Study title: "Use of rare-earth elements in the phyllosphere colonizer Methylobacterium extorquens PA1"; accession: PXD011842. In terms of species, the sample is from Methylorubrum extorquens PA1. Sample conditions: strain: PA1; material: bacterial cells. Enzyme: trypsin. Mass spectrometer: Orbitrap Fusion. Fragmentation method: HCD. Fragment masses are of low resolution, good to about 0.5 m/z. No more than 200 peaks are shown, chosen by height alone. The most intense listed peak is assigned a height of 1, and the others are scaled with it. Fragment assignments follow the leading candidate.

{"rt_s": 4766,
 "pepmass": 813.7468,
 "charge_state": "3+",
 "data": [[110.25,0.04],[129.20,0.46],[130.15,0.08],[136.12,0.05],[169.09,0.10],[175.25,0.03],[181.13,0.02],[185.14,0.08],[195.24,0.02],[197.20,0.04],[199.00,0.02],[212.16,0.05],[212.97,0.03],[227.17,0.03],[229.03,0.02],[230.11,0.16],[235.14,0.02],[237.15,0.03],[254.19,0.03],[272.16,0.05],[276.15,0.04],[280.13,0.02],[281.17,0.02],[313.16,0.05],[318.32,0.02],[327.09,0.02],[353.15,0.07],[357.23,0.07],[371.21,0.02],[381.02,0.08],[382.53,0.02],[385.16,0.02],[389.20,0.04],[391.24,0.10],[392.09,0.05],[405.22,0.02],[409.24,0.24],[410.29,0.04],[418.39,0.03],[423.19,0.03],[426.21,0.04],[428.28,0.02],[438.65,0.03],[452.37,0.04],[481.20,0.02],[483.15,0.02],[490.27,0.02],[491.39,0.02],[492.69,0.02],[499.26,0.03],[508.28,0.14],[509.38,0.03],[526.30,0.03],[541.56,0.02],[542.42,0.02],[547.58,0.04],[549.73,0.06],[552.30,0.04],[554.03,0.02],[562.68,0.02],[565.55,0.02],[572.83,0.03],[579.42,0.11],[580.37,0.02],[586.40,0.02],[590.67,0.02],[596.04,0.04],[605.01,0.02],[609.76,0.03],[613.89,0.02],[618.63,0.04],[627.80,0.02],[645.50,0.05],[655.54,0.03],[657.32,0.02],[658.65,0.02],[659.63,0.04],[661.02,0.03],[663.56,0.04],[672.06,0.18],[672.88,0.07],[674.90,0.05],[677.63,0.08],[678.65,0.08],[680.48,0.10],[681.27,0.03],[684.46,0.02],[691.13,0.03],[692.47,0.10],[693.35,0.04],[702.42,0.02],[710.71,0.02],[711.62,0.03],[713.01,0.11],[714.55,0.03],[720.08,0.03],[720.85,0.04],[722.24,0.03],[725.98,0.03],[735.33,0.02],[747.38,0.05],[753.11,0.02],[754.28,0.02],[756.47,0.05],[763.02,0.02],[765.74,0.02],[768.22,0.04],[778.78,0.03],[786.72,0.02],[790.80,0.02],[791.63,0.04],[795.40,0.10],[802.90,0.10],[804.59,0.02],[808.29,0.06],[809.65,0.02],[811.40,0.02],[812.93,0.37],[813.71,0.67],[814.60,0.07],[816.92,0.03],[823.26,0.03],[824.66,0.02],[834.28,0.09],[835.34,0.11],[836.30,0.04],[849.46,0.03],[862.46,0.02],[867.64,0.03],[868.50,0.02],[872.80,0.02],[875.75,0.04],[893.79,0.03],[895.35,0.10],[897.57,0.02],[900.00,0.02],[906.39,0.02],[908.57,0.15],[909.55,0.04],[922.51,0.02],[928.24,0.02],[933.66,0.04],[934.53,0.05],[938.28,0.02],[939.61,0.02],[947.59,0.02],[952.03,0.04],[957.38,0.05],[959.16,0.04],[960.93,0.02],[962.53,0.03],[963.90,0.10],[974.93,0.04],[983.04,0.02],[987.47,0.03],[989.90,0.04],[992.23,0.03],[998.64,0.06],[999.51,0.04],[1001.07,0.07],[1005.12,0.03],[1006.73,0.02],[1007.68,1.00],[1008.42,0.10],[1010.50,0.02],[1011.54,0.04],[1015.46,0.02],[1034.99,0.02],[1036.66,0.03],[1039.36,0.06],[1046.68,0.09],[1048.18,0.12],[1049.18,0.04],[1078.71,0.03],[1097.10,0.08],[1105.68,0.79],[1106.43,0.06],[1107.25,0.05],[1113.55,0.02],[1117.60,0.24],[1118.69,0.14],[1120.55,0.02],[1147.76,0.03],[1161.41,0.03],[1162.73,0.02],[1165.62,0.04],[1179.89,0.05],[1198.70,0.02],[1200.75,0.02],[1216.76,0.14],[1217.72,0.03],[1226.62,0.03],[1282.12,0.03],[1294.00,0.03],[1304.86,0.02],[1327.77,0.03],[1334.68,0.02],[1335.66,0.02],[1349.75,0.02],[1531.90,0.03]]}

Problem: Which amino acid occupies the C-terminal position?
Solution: It is arginine (R).

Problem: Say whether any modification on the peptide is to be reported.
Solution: None.

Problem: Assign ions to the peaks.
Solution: 175.25: y1, 276.15: y2, 552.30: y4, 680.48: y5, 795.40: y6, 908.57: y7, 1036.66: y8, 1165.62: y9, 713.01: y11(2+), 835.34: y13(2+), 1007.68: y16(2+), 672.06: y16(3+), 1105.68: y18(2+), 230.11: b2, 508.28: b9(2+), 1531.90: b13, 1048.18: y17-H2O(2+), 409.24: b4-NH3, 136.12: imm Y, 410.29: b4-NH3+i, 909.55: y7+i

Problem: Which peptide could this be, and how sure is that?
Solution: TKPVPTFDEMKEQIDQYLTR (0.99)

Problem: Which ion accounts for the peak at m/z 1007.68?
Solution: m/z 1007.68: y16(2+), the last 16 residues (PTFDEMKEQIDQYLTR), charge 2+.

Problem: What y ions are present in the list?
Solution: y1, y2, y4, y5, y6, y7, y8, y9, y11, y13, y16 and y18.